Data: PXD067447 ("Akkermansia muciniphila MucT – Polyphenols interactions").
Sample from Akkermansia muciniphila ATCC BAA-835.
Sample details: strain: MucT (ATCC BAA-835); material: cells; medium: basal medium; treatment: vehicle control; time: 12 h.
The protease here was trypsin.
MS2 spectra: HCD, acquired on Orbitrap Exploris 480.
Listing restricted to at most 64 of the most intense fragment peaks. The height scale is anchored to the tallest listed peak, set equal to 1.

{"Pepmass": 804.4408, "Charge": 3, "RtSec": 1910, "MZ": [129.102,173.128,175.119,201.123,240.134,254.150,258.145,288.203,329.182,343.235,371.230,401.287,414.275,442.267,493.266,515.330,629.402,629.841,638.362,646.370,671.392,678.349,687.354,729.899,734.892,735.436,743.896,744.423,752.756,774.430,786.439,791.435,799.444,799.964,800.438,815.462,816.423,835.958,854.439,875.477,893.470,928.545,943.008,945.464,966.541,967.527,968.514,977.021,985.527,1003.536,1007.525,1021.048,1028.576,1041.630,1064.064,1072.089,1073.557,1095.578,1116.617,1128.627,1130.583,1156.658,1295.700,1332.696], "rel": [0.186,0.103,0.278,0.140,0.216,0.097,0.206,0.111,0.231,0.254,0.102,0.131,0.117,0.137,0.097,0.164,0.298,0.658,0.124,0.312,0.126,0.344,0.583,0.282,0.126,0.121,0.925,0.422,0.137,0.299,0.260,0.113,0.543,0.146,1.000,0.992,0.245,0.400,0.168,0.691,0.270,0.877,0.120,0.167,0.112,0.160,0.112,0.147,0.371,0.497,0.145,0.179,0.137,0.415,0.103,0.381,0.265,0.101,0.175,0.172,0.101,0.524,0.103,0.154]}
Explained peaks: 875.477 [y7] | 1003.536 [y8] | 985.527 [y17^2] | 646.370 [y5] | 774.430 [y6] | 175.119 [y1] | 343.235 [a4] | 329.182 [int. SGIA] | 240.134 [b3-H2O] | 258.145 [b3] | 1021.048 [y18^2] | 1116.617 [y9] | 515.330 [y4] | 1332.696 [y11] | 977.021 [y17-NH3^2] | 201.123 [b2] | 442.267 [b5] | 401.287 [y3] | 638.362 [int. PQKGNI] | 966.541 [b10] | 288.203 [y2] | 1295.700 [b13] | 173.128 [a2] | 371.230 [b4] | 493.266 [y8-H2O^2]
Likeliest peptide: LSGIAPQKGNISELQTQMNLIR (99%)
Mods: none
Chemical formula: C103H179N31O33S
Precursor error: +0.1 ppm
Cleavages seen: 15 of 21
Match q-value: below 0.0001
Source protein: Chromosome partition protein Smc (Amuc_0706, B2UQ08)
Position in protein: 177-198
Neutral mass: 2410.301 Da